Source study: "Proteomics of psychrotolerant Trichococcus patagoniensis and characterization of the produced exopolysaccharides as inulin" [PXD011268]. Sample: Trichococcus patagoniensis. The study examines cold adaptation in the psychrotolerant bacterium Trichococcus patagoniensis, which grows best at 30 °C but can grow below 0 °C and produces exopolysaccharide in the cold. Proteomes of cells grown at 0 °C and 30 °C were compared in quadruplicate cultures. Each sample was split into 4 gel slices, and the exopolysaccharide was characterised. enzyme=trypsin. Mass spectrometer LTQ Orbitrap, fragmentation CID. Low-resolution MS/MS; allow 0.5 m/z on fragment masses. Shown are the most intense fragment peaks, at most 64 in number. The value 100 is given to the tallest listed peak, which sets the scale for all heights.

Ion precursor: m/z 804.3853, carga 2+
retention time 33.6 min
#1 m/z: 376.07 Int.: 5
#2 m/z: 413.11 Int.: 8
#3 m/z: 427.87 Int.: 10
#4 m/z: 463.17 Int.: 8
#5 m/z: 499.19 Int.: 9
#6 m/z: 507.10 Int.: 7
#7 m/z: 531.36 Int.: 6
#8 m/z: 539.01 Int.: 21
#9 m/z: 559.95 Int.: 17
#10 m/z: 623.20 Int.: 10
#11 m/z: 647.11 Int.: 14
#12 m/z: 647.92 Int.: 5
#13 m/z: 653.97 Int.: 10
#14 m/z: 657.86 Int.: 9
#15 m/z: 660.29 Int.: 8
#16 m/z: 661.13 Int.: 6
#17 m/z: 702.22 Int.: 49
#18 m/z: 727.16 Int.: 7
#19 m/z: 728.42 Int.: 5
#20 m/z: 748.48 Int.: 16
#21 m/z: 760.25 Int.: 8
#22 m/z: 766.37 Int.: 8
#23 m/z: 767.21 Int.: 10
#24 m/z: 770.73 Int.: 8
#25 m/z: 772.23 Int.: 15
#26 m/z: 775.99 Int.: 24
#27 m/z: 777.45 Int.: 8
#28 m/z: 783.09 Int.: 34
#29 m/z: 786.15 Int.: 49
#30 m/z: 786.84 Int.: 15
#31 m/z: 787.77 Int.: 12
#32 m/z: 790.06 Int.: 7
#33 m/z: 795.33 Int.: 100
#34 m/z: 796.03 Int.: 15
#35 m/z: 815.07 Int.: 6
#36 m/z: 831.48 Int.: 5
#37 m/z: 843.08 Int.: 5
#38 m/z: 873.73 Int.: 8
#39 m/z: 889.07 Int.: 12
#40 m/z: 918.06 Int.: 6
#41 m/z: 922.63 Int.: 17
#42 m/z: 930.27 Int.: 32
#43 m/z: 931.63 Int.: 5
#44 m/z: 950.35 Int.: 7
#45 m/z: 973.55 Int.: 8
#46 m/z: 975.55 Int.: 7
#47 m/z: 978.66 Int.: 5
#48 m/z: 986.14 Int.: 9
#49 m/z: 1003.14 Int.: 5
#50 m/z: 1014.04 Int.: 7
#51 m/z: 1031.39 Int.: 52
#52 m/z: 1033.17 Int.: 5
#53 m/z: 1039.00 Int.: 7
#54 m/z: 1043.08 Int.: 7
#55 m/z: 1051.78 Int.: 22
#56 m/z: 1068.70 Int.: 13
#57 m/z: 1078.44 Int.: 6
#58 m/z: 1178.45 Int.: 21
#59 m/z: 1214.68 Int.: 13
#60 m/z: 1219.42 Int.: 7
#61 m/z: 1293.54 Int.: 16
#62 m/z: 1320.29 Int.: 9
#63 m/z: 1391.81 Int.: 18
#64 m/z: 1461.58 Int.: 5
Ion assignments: 376.07 -> y3 +TQK | 702.22 -> y5 +YY | 930.27 -> y7 +DI | 1031.39 -> y8 +T | 1178.45 -> y9 +F | 1293.54 -> y10 +D | 647.11 -> y10++ | 413.11 -> b4-NH3 | 660.29 -> b6-H2O | 795.33 -> precursor-H2O++
Best match: QSVDFTDIYYTQK (secure, 99%)
Modifications: none | Intensity explained: 34% | Residues whose order the peaks leave open: Q1-V3, D7-I8, T11-K13